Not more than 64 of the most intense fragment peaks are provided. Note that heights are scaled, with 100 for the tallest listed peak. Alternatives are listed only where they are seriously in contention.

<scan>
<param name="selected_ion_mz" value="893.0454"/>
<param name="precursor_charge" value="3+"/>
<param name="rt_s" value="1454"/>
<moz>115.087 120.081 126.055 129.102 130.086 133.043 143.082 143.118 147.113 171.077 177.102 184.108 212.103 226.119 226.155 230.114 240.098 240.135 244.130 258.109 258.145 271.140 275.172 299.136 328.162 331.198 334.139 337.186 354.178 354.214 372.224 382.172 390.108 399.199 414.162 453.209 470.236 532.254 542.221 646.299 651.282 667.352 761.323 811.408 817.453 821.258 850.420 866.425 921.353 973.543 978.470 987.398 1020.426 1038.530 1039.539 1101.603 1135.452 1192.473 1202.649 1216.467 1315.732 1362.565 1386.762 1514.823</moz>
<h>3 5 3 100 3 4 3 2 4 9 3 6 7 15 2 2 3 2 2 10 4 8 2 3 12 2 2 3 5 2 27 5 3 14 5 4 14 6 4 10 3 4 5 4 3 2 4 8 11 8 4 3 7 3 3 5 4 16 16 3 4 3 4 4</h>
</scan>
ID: (cam)-VPNSDQKDSDGDGIGDVC(cam)DNC(cam)PQK
How sure: 30%
Other contenders: something unlisted (70%)
Identified fragments:
  129.102 a1
  372.224 y3
  1192.473 y10
  226.119 int(PQ)
  921.353 y7
  646.299 y5
  212.103 int(PN)
  1020.426 y8
  184.108 int(PN-CO)
  532.254 y4
  414.162 int(PNSD)
  761.323 y6
  1135.452 y9
  258.145 y2-NH3
  147.113 y1
  542.221 int(PNSDQ)
  133.043 immonium C(cam)
  390.108 int(C(cam)DN)
  130.086 y1-NH3
  299.136 int(PNS)
  275.172 y2
  354.214 y3-H2O
  226.155 a2
  244.130 int(KD)

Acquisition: The sample analysed here came from Equus caballus. Peptides were generated by digestion with trypsin. For these measurements the instrument was Q Exactive.